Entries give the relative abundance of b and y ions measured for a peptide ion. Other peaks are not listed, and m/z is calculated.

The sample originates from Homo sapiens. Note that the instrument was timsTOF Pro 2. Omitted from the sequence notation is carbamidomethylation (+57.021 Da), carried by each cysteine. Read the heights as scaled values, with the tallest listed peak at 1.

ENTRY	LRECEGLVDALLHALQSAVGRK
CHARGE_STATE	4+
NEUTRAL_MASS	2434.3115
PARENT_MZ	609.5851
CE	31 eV
       m/e   Relative        ion
================================
   753.890      1.000     b13 2+
   745.330      0.679         b6
   617.373      0.624         y6
   739.926      0.615     y14 2+
   429.711      0.587      b7 2+
   590.352      0.550     y11 2+
   399.235      0.504         b3
   745.432      0.495         y7
   533.809      0.477     y10 2+
   559.266      0.422         b4
   688.308      0.413         b5
   929.553      0.413         y9
   373.169      0.395      b6 2+
  1179.696      0.376        y11
   858.414      0.321         b7
   360.235      0.266         y3
   530.341      0.220         y5
  1072.509      0.183         b9
  1066.612      0.128        y10
   572.277      0.119     b10 2+
   789.460      0.119     y15 2+
   459.304      0.101         y4
   682.412      0.101     y13 2+
END

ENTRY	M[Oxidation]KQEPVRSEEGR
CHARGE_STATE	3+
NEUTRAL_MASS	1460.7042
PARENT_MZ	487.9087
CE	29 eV
       m/e   Relative        ion
================================
   593.794      1.000     y10 2+
   361.183      0.888         y3
   465.244      0.607      y8 2+
   529.765      0.528      y9 2+
   404.196      0.461         b3
   577.258      0.405         y5
   657.842      0.124     y11 2+
END

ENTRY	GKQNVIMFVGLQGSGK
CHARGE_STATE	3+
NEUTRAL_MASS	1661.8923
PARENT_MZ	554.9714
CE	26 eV
       m/e   Relative        ion
================================
   646.352      1.000         y7
   476.246      0.437         y5
   589.330      0.323         y6
   640.378      0.323         b6
   892.489      0.323         y9
   527.294      0.299         b5
   373.214      0.234      y8 2+
   745.420      0.228         y8
   918.487      0.216         b8
  1074.576      0.192        b10
   771.418      0.162         b7
  1187.661      0.144        b11
   675.366      0.072     y13 2+
   348.188      0.066         y4
END

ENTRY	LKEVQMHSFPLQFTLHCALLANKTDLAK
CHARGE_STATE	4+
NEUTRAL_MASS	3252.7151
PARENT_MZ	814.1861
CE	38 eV
       m/e   Relative        ion
================================
   430.745      1.000      y8 2+
   371.229      0.798         b3
  1141.085      0.764     b19 2+
   470.297      0.753         b4
   834.959      0.596     y15 2+
  1077.591      0.573     y19 2+
   659.363      0.551     y12 2+
  1029.064      0.483     y18 2+
   793.413      0.461     b13 2+
   579.348      0.449     y11 2+
   477.247      0.427      b8 2+
   719.879      0.427     b12 2+
   331.234      0.371         y3
   860.484      0.371         y8
   599.308      0.337     b10 2+
   972.522      0.337     y17 2+
   433.731      0.303      b7 2+
   729.396      0.236         b6
  1197.627      0.157     b20 2+
   908.493      0.146     y16 2+
   655.850      0.124     b11 2+
   866.455      0.112         b7
  1100.556      0.112         b9
  1157.689      0.112        y11
END

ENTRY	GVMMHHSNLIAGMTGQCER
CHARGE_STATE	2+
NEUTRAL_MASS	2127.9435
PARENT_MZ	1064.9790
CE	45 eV
       m/e   Relative        ion
================================
   304.162      1.000         y2
  1191.576      0.612        b11
  1122.503      0.471        y10
  1009.419      0.447         y9
   894.371      0.424         b8
   693.296      0.306         b6
   556.237      0.294         b5
  1007.455      0.282         b9
  1248.598      0.129        b12
   938.382      0.118         y8
END

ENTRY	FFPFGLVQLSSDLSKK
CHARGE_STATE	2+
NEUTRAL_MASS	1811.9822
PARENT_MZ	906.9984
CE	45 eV
       m/e   Relative        ion
================================
   295.144      1.000         b2
   539.265      0.898         b4
   362.240      0.693         y3
   709.371      0.602         b6
   392.197      0.511         b3
   877.499      0.409         y8
   677.383      0.364         y6
  1104.626      0.295        y10
  1217.710      0.295        y11
   596.287      0.284         b5
  1005.557      0.250         y9
  1518.853      0.125        y14
   764.415      0.114         y7
END

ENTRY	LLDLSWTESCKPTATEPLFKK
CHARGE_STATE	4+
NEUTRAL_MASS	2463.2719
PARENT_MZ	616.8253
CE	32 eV
       m/e   Relative        ion
================================
   852.419      1.000     b15 2+
   275.208      0.894         y2
   422.276      0.894         y3
  1159.590      0.745     b20 2+
  1506.798      0.745        y13
   710.387      0.702     y12 2+
   542.318      0.638         b5
   342.202      0.511         b3
   632.413      0.511         y5
   728.398      0.468         b6
   761.456      0.447         y6
   535.360      0.426         y4
   753.903      0.426     y13 2+
   868.948      0.277     y15 2+
  1005.504      0.277     y17 2+
  1131.641      0.255        y10
  1034.588      0.234         y9
  1259.736      0.234        y11
   862.503      0.213         y7
END

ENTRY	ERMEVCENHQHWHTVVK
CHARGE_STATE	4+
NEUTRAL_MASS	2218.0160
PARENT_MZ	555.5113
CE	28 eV
       m/e   Relative        ion
================================
   707.852      1.000     y11 2+
   286.151      0.826         b2
   583.356      0.804         y5
   446.297      0.783         y4
   546.234      0.587         b4
   593.242      0.304      b9 2+
   645.302      0.217         b5
  1313.536      0.217        b10
END

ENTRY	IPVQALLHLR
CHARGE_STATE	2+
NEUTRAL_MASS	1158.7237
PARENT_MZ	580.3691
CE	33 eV
       m/e   Relative        ion
================================
   850.526      1.000         y7
   722.467      0.847         y6
   651.430      0.802         y5
  1046.647      0.565         y9
   438.271      0.519         b4
   425.262      0.412         y3
   949.594      0.412         y8
   288.203      0.336         y2
   310.213      0.221         b3
   509.308      0.206         b5
   538.346      0.168         y4
   622.392      0.160         b6
END

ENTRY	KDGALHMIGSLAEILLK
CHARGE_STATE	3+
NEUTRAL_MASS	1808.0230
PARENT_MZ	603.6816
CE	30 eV
       m/e   Relative        ion
================================
   373.281      1.000         y3
   783.458      1.000     y15 2+
   662.886      0.988     y12 2+
   840.971      0.896     y16 2+
   485.272      0.802         b5
   505.758      0.802     b10 2+
   562.300      0.732     b11 2+
  1323.673      0.651        b13
   400.268      0.465      y7 2+
   622.331      0.395         b6
   686.445      0.337         y6
   943.582      0.302         y9
   753.371      0.140         b7
  1187.707      0.128        y11
END

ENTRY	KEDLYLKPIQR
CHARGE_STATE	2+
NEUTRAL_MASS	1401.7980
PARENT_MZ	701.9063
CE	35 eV
       m/e   Relative        ion
================================
   513.314      1.000         y4
   641.409      0.483         y5
   486.256      0.450         b4
   754.493      0.392         y6
   762.403      0.383         b6
   917.557      0.375         y7
  1228.694      0.367        b10
  1274.710      0.367        y10
   890.498      0.350         b7
  1145.668      0.325         y9
   373.172      0.275         b3
  1030.641      0.100         y8
   649.319      0.083         b5
END

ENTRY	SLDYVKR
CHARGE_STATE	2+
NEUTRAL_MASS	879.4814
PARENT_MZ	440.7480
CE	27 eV
       m/e   Relative        ion
================================
   680.373      1.000         y5
   565.346      0.521         y4
   402.282      0.382         y3
   316.150      0.203         b3
   578.282      0.081         b5
END

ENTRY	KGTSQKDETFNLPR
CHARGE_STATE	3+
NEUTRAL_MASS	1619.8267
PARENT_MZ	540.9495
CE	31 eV
       m/e   Relative        ion
================================
   374.203      1.000         b4
  1119.579      0.957         y9
   876.457      0.872         y7
   499.299      0.829         y4
   747.415      0.771         y6
   991.484      0.757         y8
   272.172      0.714         y2
   646.367      0.700         y5
   667.839      0.643     y11 2+
   502.262      0.386         b5
   630.357      0.300         b6
   745.384      0.157         b7
   374.211      0.143      y6 2+
END